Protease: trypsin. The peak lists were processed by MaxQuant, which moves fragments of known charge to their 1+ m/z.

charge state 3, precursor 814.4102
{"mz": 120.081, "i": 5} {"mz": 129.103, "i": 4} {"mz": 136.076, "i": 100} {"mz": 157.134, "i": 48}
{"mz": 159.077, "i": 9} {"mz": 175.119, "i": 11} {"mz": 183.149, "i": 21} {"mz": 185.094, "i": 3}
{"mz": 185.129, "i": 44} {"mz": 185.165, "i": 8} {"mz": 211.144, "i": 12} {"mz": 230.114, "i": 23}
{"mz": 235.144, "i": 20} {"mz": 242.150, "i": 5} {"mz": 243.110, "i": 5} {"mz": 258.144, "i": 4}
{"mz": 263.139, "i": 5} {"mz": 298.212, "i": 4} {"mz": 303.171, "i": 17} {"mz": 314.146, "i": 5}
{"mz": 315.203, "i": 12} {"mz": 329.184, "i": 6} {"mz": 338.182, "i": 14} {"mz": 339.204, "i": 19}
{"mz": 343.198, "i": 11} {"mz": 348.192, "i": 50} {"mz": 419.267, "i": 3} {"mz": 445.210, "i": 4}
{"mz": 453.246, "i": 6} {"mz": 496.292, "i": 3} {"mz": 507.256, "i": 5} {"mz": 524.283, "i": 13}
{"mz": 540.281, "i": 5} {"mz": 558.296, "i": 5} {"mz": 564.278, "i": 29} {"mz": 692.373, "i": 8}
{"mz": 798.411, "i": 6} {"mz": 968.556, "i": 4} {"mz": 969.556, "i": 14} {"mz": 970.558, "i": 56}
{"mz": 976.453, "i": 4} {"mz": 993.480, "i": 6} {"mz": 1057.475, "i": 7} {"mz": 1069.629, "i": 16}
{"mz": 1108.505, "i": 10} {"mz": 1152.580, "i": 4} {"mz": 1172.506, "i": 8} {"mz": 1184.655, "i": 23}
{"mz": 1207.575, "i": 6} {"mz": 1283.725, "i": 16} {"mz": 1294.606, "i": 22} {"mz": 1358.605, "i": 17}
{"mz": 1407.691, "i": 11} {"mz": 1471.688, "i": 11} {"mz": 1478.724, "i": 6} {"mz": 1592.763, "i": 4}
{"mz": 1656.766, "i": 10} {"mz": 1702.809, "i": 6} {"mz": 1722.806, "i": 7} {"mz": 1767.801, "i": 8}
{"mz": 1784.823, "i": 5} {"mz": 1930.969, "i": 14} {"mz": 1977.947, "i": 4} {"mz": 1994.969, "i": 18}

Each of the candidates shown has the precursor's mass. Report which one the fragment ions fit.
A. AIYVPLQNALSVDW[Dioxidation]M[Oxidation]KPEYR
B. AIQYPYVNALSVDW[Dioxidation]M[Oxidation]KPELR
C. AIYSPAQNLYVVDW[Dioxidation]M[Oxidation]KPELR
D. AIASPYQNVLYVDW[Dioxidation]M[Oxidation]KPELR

A, sequence AIYVPLQNALSVDW[Dioxidation]M[Oxidation]KPEYR. Per candidate, the matched b and y ions number 13 for A, 2 for B, 3 for C and 3 for D.

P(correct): 90%
Peak labels: immonium Y = 136.076, b3 = 348.192, a2 = 157.134, b2 = 185.129, y4 = 564.278, y10-CH4SO = 1294.606, int. PL-CO = 183.149, int. YV-CO = 235.144, int. PLQ = 339.204, y16 = 1994.969, y10 = 1358.605, y16-CH4SO = 1930.969, y2 = 338.182, int. PLQNA = 524.283, int. PL = 211.144, y1 = 175.119, y11-CH4SO = 1407.691, y11 = 1471.688, y8-CH4SO = 1108.505, y13 = 1656.766, y14-NH3 = 1767.801, y8 = 1172.506, y5 = 692.373, y7 = 1057.475, y7-CH4SO = 993.480, int. PLQN = 453.246, y12-CH4SO = 1478.724, y9-CH4SO = 1207.575, int. YV = 263.139, int. LQ = 242.150, int. QNA = 314.146, int. QN = 243.110, y14 = 1784.823, y13-CH4SO = 1592.763, y16-NH3 = 1977.947